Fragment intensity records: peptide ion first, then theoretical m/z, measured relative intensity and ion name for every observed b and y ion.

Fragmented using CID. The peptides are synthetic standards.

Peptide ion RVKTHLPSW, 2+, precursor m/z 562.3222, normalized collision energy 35
(205.097,8) <y1>
(243.163,1) <b4++>
(256.177,1) <b2>
(292.129,12) <y2>
(320.166,1) <y5++>
(368.235,5) <b6++>
(384.272,3) <b3>
(389.182,61) <y3>
(416.761,9) <b7++>
(460.277,38) <b8++>
(484.272,2) <y8++>
(485.319,2) <b4>
(502.266,9) <y4>
(622.378,12) <b5>
(639.325,2) <y5>
(735.462,100) <b6>
(740.373,2) <y6>
(832.515,1) <b7>
(868.468,1) <y7>
(919.547,2) <b8>
(967.536,1) <y8>

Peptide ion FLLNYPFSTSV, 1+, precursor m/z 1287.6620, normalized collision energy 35
(374.244,1) <b3>
(393.198,1) <y4>
(488.287,1) <b4>
(540.266,1) <y5>
(637.319,100) <y6>
(651.350,9) <b5>
(748.403,3) <b6>
(800.383,29) <y7>
(895.471,12) <b7>
(914.425,10) <y8>
(982.503,10) <b8>
(1027.510,12) <y9>
(1083.551,25) <b9>
(1140.594,1) <y10>
(1170.583,13) <b10>

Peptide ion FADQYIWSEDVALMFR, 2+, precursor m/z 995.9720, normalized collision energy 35
(322.187,8) <y2>
(334.140,4) <b3>
(453.228,27) <y3>
(462.198,4) <b4>
(490.747,1) <y8++>
(534.263,1) <y9++>
(566.312,22) <y4>
(625.262,12) <b5>
(627.303,2) <y10++>
(637.349,29) <y5>
(683.845,1) <y11++>
(736.417,8) <y6>
(738.346,28) <b6>
(765.376,3) <y12++>
(829.406,3) <y13++>
(851.444,20) <y7>
(886.919,1) <y14++>
(922.438,2) <y15++>
(924.425,25) <b7>
(980.487,21) <y8>
(1011.457,3) <b8>
(1067.519,60) <y9>
(1140.500,5) <b9>
(1253.598,100) <y10>
(1255.527,15) <b10>
(1354.595,11) <b11>
(1366.682,39) <y11>
(1425.632,11) <b12>
(1529.746,10) <y12>
(1538.716,13) <b13>
(1657.804,1) <y13>
(1669.757,6) <b14>
(1772.831,1) <y14>
(1816.825,3) <b15>

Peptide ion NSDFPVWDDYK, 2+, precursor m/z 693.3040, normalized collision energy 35
(202.082,5) <b2>
(310.176,5) <y2>
(317.109,13) <b3>
(413.193,1) <y6++>
(425.203,5) <y3>
(461.719,3) <y7++>
(464.178,24) <b4>
(535.253,3) <y8++>
(540.230,11) <y4>
(561.230,3) <b5>
(592.767,2) <y9++>
(636.283,5) <y10++>
(660.299,9) <b6>
(726.309,12) <y5>
(825.378,5) <y6>
(846.378,5) <b7>
(922.430,100) <y7>
(961.405,3) <b8>
(1069.499,23) <y8>
(1076.432,7) <b9>
(1184.526,18) <y9>
(1239.495,3) <b10>
(1271.558,1) <y10>

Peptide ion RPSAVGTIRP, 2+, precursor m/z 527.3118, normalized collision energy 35
(254.161,5) <b2>
(256.153,2) <b5++>
(272.166,1) <y5++>
(272.172,1) <y2>
(335.188,2) <b7++>
(341.193,4) <b3>
(357.219,3) <y7++>
(385.256,5) <y3>
(412.230,7) <b4>
(449.261,12) <y9++>
(469.780,100) <b9++>
(486.303,6) <y4>
(511.299,13) <b5>
(543.325,3) <y5>
(568.320,1) <b6>
(642.393,4) <y6>
(669.368,10) <b7>
(713.430,4) <y7>
(782.452,11) <b8>
(800.462,8) <y8>
(897.515,31) <y9>
(938.553,1) <b9>

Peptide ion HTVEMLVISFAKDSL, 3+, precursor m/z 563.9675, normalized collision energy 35
(219.134,4) <y2>
(234.116,1) <b4++>
(239.114,1) <b2>
(267.150,1) <y5++>
(299.636,1) <b5++>
(334.161,3) <y3>
(338.182,1) <b3>
(340.684,4) <y6++>
(356.178,12) <b6++>
(384.200,11) <y7++>
(405.713,32) <b7++>
(440.742,28) <y8++>
(462.255,79) <b8++>
(462.256,79) <y4>
(467.225,6) <b4>
(490.277,18) <y9++>
(505.771,100) <b9++>
(533.293,57) <y5>
(579.305,4) <b10++>
(598.265,10) <b5>
(612.339,2) <y11++>
(614.823,18) <b11++>
(676.860,4) <y12++>
(678.871,7) <b12++>
(680.361,46) <y6>
(711.349,29) <b6>
(726.394,8) <y13++>
(736.384,26) <b13++>
(767.393,58) <y7>
(779.900,94) <b14++>
(810.418,57) <b7>
(880.477,13) <y8>
(923.502,9) <b8>
(979.546,4) <y9>
(1010.534,4) <b9>
(1092.630,1) <y10>
(1228.639,1) <b11>

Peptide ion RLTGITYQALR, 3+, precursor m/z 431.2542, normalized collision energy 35
(144.605,1) <y2++>
(175.119,11) <y1>
(180.124,1) <y3++>
(186.124,1) <b3++>
(244.153,10) <y4++>
(270.192,2) <b2>
(271.176,4) <b5++>
(288.203,30) <y2>
(321.700,58) <b6++>
(325.685,70) <y5++>
(359.240,81) <y3>
(371.240,3) <b3>
(376.208,73) <y6++>
(403.232,45) <b7++>
(428.262,1) <b4>
(461.261,1) <y8++>
(467.261,69) <b8++>
(487.299,100) <y4>
(502.780,35) <b9++>
(541.346,65) <b5>
(559.322,23) <b10++>
(568.327,1) <y10++>
(642.393,63) <b6>
(650.362,43) <y5>
(751.410,11) <y6>
(805.457,6) <b7>
(933.515,1) <b8>
(1004.552,1) <b9>

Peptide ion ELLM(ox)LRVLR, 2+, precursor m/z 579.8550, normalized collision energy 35
(175.119,23) <y1>
(243.134,11) <b2>
(272.190,2) <y4++>
(288.203,8) <y2>
(328.732,5) <y5++>
(356.218,5) <b3>
(386.723,1) <b6++>
(387.271,19) <y3>
(402.250,6) <y6++>
(436.257,5) <b7++>
(458.792,28) <y7++>
(503.253,3) <b4>
(515.334,100) <y8++>
(543.373,16) <y4>
(616.337,3) <b5>
(656.457,6) <y5>
(772.439,5) <b6>
(803.492,3) <y6>
(871.507,7) <b7>
(916.576,10) <y7>
(984.591,44) <b8>
(1029.660,6) <y8>